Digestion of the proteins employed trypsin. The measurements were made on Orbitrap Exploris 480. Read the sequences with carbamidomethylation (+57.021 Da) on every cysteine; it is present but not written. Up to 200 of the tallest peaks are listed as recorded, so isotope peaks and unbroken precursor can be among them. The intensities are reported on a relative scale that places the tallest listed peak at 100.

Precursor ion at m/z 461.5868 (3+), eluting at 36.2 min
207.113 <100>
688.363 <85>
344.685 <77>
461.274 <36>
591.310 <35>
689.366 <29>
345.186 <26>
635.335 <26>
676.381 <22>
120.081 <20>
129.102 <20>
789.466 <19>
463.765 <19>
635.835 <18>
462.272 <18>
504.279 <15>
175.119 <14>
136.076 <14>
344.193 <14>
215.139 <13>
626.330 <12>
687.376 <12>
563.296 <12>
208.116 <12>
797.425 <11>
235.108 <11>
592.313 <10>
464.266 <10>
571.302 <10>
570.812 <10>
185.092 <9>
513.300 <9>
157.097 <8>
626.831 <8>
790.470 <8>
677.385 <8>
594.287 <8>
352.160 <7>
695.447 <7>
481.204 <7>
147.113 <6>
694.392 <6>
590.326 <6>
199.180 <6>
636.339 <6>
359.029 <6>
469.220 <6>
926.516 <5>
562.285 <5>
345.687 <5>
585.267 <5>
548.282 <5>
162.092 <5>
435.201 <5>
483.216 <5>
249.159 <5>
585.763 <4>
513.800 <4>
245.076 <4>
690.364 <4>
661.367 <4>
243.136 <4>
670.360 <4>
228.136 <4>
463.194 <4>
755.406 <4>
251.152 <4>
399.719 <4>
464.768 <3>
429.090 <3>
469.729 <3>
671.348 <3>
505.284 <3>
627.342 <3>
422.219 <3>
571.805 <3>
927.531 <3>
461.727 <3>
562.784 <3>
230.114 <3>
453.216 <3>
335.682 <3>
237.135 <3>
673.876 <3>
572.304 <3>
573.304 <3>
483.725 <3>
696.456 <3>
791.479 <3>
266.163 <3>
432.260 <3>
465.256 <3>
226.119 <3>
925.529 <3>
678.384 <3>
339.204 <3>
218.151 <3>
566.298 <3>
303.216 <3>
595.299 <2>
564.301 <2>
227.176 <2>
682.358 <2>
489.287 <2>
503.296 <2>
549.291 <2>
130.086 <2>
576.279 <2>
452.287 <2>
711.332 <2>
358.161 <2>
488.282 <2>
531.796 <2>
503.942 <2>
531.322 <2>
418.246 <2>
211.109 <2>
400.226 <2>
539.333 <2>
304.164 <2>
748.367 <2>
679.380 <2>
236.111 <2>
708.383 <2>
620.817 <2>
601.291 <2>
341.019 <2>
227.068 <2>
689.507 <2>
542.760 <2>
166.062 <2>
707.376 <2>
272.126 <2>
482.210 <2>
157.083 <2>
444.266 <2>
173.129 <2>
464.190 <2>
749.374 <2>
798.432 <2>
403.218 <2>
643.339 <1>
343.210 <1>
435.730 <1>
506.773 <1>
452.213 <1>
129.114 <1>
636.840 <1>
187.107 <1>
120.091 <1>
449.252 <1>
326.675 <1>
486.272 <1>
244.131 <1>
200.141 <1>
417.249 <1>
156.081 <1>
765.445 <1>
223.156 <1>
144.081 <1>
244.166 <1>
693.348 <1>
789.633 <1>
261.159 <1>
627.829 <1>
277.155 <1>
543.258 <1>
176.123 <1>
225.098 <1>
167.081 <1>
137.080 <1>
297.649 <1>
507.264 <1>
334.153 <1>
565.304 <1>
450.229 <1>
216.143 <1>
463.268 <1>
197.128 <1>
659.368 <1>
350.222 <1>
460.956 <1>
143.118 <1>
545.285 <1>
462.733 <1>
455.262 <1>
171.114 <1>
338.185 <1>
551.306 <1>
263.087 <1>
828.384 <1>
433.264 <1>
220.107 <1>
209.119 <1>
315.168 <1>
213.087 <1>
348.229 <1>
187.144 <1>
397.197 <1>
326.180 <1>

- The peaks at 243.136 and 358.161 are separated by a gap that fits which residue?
  The distance between the peaks is 115.025, which fits the residue mass of aspartate (D), 115.027.

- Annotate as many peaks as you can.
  [(129.102, "y_1-H2O+"), (129.114, "imm(R)"), (130.086, "y_1-NH3+"), (147.113, "y_1+"), (215.139, "a_2+"), (216.143, "a_2+ M+1"), (243.136, "b_2+"), (297.649, "b_5++"), (303.216, "y_2+"), (352.160, "int DVH"), (358.161, "b_3+"), (432.260, "y_3+"), (433.264, "y_3+ M+1"), (463.765, "y_7++"), (464.266, "y_7++ M+1"), (464.768, "y_7++ M+2"), (481.204, "int EDVH"), (482.210, "int EDVH M+1"), (513.300, "y_8++"), (513.800, "y_8++ M+1"), (545.285, "y_4-H2O+"), (563.296, "y_4+"), (564.301, "y_4+ M+1"), (565.304, "y_4+ M+2"), (570.812, "y_9++"), (576.279, "b_5-H2O+"), (594.287, "b_5+"), (626.330, "y_10-H2O++"), (626.831, "y_10-H2O++ M+1"), (635.335, "y_10++"), (635.835, "y_10++ M+1"), (636.339, "y_10++ M+2"), (636.840, "y_10++ M+3"), (676.381, "y_5+"), (677.385, "y_5+ M+1"), (678.384, "y_5+ M+2"), (679.380, "a_6+"), (707.376, "b_6+"), (789.466, "y_6+"), (790.470, "y_6+ M+1"), (791.479, "y_6+ M+2"), (926.516, "y_7+")]

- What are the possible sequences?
  IEDVHLLMERK - very high, 99%

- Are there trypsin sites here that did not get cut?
  1 found, after R10.